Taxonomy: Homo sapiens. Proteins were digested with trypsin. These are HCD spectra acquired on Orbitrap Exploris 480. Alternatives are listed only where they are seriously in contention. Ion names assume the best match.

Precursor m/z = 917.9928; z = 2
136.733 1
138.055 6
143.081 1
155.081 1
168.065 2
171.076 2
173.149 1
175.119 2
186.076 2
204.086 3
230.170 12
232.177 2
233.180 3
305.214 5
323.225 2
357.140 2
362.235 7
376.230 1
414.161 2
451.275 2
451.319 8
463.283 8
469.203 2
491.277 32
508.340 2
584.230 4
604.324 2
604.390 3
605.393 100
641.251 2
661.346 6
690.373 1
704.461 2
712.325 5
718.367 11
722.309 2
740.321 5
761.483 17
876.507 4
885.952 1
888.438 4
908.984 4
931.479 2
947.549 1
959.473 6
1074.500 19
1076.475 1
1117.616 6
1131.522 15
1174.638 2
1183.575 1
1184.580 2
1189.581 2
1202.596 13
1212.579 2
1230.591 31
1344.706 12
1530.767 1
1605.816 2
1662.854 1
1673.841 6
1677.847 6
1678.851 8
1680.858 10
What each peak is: 451.319 -> y1 +K[TMTpro], 508.340 -> y2 +G, 605.393 -> y3 +P, 704.461 -> y4 +V, 761.483 -> y5 +G, 876.507 -> y6 +D, 947.549 -> y7 +A, 1117.616 -> y9 +P[Oxidation]G, 1174.638 -> y10 +G, 1344.706 -> y12 +P[Oxidation]G, 362.235 -> b1 +[TMTpro]-G, 491.277 -> b2 +E, 604.324 -> b3 +P[Oxidation], 661.346 -> b4 +G, 718.367 -> b5 +G, 888.438 -> b7 +P[Oxidation]G, 959.473 -> b8 +A, 1074.500 -> b9 +D, 1131.522 -> b10 +G, 1230.591 -> b11 +V, 1212.579 -> b11-H2O, 463.283 -> a2, 690.373 -> a5, 931.479 -> a8, 1202.596 -> a11, 908.984 -> parent-H2O++, 143.081 -> P[Oxidation]G-CO internal, 155.081 -> PG internal, 171.076 -> P[Oxidation]G internal, 357.140 -> EP[Oxidation]GG internal, 414.161 -> P[Oxidation]GADG internal, 469.203 -> P[Oxidation]GGP[Oxidation]GA internal, 305.214 -> cleaved tag
Sequences that fit:
  [TMTpro]-GEP[Oxidation]GGP[Oxidation]GADGVPGK[TMTpro]	medium
Neutral mass: 1833.971 Da